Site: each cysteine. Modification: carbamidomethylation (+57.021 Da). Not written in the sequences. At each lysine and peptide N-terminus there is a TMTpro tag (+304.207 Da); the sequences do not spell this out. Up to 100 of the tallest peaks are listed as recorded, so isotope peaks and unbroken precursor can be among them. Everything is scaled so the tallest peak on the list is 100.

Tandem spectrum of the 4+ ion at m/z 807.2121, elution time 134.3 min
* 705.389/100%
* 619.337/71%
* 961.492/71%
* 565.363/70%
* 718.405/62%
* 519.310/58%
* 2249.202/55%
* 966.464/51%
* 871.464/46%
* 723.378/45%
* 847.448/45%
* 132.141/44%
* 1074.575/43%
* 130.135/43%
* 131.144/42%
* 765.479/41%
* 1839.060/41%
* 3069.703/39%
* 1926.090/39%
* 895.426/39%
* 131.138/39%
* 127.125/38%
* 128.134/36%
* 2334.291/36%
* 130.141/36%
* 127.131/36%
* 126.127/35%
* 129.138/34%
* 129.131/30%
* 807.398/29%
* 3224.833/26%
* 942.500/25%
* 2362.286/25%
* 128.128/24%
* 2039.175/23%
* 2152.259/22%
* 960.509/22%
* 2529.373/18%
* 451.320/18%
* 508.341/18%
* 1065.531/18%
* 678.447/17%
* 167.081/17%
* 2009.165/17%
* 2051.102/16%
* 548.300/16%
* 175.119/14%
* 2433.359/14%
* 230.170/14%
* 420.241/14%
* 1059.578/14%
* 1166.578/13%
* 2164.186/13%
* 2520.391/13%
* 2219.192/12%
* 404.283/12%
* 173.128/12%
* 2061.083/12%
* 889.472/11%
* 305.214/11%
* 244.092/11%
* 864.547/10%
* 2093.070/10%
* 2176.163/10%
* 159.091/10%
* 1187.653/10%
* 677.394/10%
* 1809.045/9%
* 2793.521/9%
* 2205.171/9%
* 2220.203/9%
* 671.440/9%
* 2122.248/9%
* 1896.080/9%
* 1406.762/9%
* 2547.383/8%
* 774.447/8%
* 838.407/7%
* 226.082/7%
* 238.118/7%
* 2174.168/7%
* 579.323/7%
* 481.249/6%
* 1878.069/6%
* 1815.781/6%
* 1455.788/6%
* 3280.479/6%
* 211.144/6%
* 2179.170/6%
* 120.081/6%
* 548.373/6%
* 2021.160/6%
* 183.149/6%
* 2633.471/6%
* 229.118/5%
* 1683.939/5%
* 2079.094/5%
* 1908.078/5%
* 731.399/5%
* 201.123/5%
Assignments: -
Top candidate: unidentified

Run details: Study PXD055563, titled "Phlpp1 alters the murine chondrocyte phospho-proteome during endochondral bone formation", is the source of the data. This one is from Mus musculus. The sample was digested using trypsin. Measurements were performed with Orbitrap Fusion Lumos as the instrument.